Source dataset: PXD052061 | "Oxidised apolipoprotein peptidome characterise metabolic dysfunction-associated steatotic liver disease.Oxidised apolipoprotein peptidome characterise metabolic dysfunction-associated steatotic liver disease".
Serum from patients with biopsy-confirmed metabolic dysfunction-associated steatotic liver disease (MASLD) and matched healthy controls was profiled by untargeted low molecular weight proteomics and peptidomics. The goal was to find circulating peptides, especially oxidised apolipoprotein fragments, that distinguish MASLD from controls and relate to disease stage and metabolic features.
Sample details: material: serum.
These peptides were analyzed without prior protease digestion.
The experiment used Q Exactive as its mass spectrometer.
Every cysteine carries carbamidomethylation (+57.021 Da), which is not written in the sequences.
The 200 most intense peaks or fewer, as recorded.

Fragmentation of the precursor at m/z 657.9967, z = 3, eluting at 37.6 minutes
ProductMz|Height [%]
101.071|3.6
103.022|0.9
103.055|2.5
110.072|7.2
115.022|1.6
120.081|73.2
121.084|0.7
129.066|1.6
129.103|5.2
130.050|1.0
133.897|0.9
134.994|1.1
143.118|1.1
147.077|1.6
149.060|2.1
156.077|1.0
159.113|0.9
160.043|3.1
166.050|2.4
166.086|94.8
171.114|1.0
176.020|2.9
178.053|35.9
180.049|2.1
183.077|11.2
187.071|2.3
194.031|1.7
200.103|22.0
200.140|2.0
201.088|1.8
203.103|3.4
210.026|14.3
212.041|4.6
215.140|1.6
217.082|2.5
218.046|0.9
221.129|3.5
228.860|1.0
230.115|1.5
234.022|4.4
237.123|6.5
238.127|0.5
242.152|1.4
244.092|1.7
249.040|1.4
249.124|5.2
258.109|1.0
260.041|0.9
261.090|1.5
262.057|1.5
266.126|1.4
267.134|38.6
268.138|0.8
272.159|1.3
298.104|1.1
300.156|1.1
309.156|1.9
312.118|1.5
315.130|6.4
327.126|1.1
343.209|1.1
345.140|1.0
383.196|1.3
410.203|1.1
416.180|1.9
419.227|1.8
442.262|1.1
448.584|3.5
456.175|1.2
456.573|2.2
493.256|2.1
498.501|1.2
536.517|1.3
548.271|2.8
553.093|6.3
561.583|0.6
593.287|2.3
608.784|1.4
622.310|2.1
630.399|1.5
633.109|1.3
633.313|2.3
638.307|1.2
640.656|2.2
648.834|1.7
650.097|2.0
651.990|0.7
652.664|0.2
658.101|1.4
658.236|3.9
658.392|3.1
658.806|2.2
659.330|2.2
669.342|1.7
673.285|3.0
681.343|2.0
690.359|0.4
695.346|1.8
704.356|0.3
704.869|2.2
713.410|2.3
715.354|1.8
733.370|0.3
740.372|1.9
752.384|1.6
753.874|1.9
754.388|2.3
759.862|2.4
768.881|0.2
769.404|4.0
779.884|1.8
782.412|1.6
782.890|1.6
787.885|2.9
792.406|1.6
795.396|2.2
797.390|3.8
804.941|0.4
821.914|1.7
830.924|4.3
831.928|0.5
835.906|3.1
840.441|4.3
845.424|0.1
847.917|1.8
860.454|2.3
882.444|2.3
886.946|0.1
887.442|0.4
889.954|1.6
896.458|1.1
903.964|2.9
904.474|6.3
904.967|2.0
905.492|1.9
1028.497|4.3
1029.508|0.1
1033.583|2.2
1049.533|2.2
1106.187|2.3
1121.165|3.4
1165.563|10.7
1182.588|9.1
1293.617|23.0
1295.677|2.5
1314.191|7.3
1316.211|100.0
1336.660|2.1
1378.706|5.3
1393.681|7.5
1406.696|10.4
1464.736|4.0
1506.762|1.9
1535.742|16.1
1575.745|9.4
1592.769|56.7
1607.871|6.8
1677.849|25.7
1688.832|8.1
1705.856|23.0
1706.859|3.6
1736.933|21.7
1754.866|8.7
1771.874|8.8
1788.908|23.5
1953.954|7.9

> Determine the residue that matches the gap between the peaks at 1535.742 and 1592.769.
A residue mass of 57.021, that of glycine (G), matches the observed gap of 57.027.

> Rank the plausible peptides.
AQDTQEKLNHQLEGLTF (very high)

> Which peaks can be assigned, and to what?
y1 166.086; imm(F) 120.081; b14 1592.769; y2 267.134; a15 1677.849; b16-H2O 1788.908; b11 1293.617; b15 1705.856; b2 200.103; b13 1535.742; b2-NH3 183.077; b10 1165.563; b12 1406.696; b14-NH3 1575.745; y15-H2O 1754.866; b15-NH3 1688.832; imm(H) 110.072; b3 315.130; a12 1378.706; y2-H2O 249.124; b9 1028.497; b15 isotope 1706.859; imm(Q) 101.071; b6 673.285; b14-H2O++ 787.885; b16++ 903.964; y5-H2O 548.271; int DT 217.082; b13-NH3++ 759.862; int EG 187.071; int LNHQ 493.256; b4 416.180; y4-H2O 419.227; b12-NH3++ 695.346; int QD 244.092; int LT 215.140; int TQ 230.115; int HQ 266.126; int QL 242.152; int GLT 272.159; b11-H2O++ 638.307; b3-NH3 298.104; int LEG 300.156; b8-H2O 896.458; int GL-CO 143.118; int QE 258.109; int GL 171.114; int QDT 345.140; y2 isotope 268.138; precursor-H2O+++ 651.990; imm(F) isotope 121.084; y15++ 886.946; b9 isotope 1029.508